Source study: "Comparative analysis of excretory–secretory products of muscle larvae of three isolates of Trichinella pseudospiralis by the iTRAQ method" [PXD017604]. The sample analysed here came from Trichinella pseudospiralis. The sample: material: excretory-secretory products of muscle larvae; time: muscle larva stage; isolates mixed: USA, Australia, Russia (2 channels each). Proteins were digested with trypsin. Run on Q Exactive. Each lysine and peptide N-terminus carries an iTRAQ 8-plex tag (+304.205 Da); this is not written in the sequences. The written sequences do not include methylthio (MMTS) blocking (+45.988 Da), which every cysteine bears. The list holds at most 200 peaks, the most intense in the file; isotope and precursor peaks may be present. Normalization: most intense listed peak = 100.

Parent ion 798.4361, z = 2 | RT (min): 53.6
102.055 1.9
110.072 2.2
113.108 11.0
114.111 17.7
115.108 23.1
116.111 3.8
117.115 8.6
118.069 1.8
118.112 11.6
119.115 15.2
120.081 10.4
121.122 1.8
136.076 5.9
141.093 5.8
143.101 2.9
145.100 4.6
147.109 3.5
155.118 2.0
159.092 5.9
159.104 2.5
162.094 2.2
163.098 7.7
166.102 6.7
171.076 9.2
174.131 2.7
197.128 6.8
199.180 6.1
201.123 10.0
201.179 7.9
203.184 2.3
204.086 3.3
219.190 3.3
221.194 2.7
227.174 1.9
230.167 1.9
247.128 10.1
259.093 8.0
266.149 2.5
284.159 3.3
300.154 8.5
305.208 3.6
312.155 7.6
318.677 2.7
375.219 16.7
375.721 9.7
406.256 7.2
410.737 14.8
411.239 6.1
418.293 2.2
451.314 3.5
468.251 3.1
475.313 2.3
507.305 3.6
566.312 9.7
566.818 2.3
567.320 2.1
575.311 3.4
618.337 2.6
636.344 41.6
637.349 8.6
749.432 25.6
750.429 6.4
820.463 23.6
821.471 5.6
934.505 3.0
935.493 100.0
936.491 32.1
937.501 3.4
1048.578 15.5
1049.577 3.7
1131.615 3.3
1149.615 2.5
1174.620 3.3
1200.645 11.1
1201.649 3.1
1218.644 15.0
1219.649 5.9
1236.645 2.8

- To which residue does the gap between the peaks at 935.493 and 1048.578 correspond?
  The residue mass of leucine or isoleucine (L/I) is 113.084, which matches the gap of 113.085.

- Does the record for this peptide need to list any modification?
  No, none to report.

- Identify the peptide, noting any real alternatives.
  TTELADLTSLID [confident]

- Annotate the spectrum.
  102.055 [immonium E]; 113.108 [tag reporter]; 114.111 [tag reporter]; 115.108 [tag reporter]; 116.111 [tag reporter]; 117.115 [tag reporter]; 118.112 [tag reporter]; 119.115 [tag reporter]; 121.122 [tag reporter]; 199.180 [internal-LI-CO]; 201.123 [internal-SL]; 227.174 [internal-LI]; 247.128 [y2]; 300.154 [internal-LAD]; 305.208 [intact tag]; 406.256 [b1]; 507.305 [b2]; 618.337 [b3-H2O]; 636.344 [b3]; 637.349 [b3 13C]; 749.432 [b4]; 750.429 [b4 13C]; 820.463 [b5]; 821.471 [b5 13C]; 935.493 [b6]; 936.491 [b6 13C]; 937.501 [b6 13C2]; 1048.578 [b7]; 1049.577 [b7 13C]; 1131.615 [b8-H2O]; 1149.615 [b8]; 1218.644 [b9-H2O]; 1219.649 [b9-H2O 13C]; 1236.645 [b9]

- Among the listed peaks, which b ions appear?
  b1, b2, b3, b4, b5, b6, b7, b8 and b9.